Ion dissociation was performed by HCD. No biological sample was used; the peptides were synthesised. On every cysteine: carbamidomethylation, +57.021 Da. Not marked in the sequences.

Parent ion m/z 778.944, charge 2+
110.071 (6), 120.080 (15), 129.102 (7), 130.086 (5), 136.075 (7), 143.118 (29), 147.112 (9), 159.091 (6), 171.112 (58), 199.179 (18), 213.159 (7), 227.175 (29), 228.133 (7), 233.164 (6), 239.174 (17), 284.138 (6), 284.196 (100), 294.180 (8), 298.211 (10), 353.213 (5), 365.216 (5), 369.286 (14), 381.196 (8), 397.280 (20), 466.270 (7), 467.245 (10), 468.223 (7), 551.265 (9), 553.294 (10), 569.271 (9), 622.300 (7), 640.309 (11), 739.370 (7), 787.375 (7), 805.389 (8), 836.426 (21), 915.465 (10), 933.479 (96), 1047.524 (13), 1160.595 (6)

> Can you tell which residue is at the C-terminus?
Residue: lysine (K).

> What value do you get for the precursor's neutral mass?
1555.873 Da, where the mass equals 2 times (m/z − 1.00728).

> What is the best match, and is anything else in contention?
AVLLLNPPWSTAFK (near certain)

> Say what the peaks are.
| m/z | ion |
|---|---|
| 120.080 | immonium F |
| 129.102 | y1-H2O |
| 130.086 | y1-NH3 |
| 143.118 | a2 |
| 147.112 | y1 |
| 159.091 | immonium W |
| 171.112 | b2 |
| 199.179 | internal LL-CO |
| 213.159 | internal VL |
| 227.175 | internal LL |
| 228.133 | internal LN |
| 284.138 | internal PW |
| 284.196 | b3 |
| 294.180 | y2 |
| 365.216 | y3 |
| 369.286 | a4 |
| 397.280 | b4 |
| 466.270 | y4 |
| 467.245 | y8 2+ |
| 468.223 | internal PPWS |
| 553.294 | y5 |
| 569.271 | internal PPWST |
| 640.309 | internal PPWSTA |
| 739.370 | y6 |
| 836.426 | y7 |
| 915.465 | y8-H2O |
| 933.479 | y8 |
| 1047.524 | y9 |
| 1160.595 | y10 |

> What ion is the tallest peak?
At m/z 284.196 the ion is b3, which denotes the first 3 residues (AVL), charge 1+.

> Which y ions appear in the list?
y1, y2, y3, y4, y5, y6, y7, y8, y9 and y10.

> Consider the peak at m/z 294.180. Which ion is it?
The peak at m/z 294.180 is the ion y2, which here means the last 2 residues (FK), charge 1+.

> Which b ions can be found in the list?
b2, b3 and b4.